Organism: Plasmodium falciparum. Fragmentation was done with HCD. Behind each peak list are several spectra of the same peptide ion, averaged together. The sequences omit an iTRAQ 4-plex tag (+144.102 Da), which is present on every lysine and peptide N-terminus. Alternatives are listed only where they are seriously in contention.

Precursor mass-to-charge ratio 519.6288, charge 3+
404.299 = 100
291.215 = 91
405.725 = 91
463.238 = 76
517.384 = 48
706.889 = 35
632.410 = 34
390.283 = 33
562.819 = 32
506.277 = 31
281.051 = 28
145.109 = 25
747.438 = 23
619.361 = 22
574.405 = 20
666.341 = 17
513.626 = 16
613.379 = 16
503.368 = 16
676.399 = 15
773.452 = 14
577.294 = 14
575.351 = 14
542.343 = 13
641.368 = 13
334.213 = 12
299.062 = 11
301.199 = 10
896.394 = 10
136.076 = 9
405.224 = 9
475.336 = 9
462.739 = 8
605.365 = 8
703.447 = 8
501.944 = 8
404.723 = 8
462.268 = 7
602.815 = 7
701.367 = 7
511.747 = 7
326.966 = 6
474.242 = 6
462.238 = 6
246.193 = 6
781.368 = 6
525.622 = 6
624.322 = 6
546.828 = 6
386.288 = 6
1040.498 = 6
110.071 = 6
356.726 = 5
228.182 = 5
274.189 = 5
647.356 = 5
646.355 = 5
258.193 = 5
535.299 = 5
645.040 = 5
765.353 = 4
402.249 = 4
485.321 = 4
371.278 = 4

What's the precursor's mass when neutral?
From (m/z − 1.00728) × 3 we get 1555.865 Da.

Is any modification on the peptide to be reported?
No, none to report.

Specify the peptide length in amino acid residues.
Number of residues: 9.

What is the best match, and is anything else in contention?
MKFDDDILK - 0.99

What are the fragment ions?
whole tag = 145.109 | y1-NH3 = 274.189 | y1 = 291.215 | y2-H2O = 386.288 | y2 = 404.299 | b4(2+) = 405.725 | b5(2+) = 463.238 | b6-H2O(2+) = 511.747 | p-H2O(3+) = 513.626 | y3 = 517.384 | internal KFD = 535.299 | b7(2+) = 577.294 | y4 = 632.410 | y8(2+) = 641.368 | y5 = 747.438 | b6 = 1040.498

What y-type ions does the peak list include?
y1, y2, y3, y4, y5 and y8.

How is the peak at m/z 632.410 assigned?
The annotation at m/z 632.410 is y4, which stands for the last 4 residues (DILK), charge 1+.

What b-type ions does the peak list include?
b4, b5, b6 and b7.